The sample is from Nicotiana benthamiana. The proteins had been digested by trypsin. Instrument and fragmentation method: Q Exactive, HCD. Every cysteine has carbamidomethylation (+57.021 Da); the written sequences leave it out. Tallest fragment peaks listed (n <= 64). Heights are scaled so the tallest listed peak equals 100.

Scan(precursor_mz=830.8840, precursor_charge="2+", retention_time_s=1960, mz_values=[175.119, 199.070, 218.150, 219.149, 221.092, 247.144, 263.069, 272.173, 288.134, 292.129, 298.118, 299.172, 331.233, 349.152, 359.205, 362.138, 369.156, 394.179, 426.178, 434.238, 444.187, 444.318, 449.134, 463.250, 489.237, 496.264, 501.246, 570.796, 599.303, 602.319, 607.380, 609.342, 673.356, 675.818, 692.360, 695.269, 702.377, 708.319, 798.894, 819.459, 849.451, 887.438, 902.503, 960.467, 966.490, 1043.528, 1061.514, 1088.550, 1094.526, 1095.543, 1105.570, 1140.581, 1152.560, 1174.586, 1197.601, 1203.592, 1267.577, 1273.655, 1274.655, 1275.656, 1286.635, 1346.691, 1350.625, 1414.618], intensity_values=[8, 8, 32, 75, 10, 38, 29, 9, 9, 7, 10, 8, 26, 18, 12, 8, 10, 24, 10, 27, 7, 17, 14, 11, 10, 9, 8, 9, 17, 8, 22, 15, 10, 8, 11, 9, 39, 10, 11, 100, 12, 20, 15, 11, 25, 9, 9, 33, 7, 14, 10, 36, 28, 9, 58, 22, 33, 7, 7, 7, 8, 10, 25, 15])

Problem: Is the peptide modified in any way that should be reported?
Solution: Yes. Modification list: oxidation on M3 and oxidation on M7.

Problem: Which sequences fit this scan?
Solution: FVM[Oxidation]DGEM[Oxidation]PDYLLAK - almost certain, 99%

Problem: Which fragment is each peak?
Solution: {"y2": 218.150, "a2": 219.149, "b2": 247.144, "y3": 331.233, "int(VM[Oxidation]D)": 362.138, "b3": 394.179, "y4": 444.318, "int(M[Oxidation]DGE)": 449.134, "int(PDYLL)": 602.319, "y5": 607.380, "int(PDYLLA)": 673.356, "b6": 695.269, "y7": 819.459, "y8": 966.490, "y9": 1095.543, "y10": 1152.560, "y11-CH4SO": 1203.592, "y11": 1267.577, "y12-CH4SO": 1350.625, "y12": 1414.618}
Further peaks fit a co-eluting peptide: YGAGIGPGVYDIHSPR (2+, m/z 829.92): y1 175.119, b2 221.092, y2 272.173, b3 292.129, b4 349.152, y3 359.205, y4 496.264, y5 609.342, y7 887.438, y9 1043.528, y10 1140.581, y11 1197.601